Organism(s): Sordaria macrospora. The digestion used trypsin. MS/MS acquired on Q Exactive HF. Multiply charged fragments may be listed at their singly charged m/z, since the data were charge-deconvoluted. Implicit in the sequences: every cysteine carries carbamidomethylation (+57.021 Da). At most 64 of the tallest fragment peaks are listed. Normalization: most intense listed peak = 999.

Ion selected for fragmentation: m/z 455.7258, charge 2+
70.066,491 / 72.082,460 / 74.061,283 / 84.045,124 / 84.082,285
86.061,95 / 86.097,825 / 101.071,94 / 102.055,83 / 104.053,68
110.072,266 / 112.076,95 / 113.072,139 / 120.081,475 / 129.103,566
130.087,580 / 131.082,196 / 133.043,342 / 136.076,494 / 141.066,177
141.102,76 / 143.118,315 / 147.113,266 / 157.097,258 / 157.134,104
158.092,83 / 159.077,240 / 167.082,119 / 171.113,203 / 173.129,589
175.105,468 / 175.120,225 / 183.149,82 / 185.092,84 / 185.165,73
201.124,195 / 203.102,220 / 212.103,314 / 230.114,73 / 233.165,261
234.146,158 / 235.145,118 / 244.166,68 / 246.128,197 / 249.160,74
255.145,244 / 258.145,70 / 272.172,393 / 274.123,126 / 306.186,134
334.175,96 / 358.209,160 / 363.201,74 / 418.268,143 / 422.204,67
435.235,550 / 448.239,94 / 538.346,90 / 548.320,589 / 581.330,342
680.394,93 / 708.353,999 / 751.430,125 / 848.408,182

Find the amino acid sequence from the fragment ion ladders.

The precursor, m/z 455.7258 with charge state 2+, has neutral mass 909.437 Da.

y series, C-terminal residue first, counted from water plus a proton (19.018):
y1 175.120: +156.102 = R
y2 272.172: +97.052 = P
y3 435.235: +163.063 = Y
y4 548.320: +113.085 = L/I
y5 708.353: +160.033 = C(+57.02)
Beyond the last y ion, up to the whole peptide (MH+): 202.09 = a gap, perhaps A + M, or T + T

Combined: [gap 202.09]CLYPR. These steps give only the mass of each gap. I and L are not distinguished.

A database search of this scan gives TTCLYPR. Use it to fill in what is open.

- TT: calculated 202.095, observed 202.09
Whole peptide: calculated 909.438 Da, measured 909.437.

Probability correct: 0.99
Peak labels: {"708.353": "y5", "86.097": "immonium L/I", "548.320": "y4", "435.235": "y3", "136.076": "immonium Y", "70.066": "immonium P", "175.105": "a2", "272.172": "y2", "133.043": "immonium C(cam)", "74.061": "a1", "255.145": "y2-NH3", "175.120": "y1", "203.102": "b2", "185.092": "b2-H2O", "158.092": "y1-NH3"}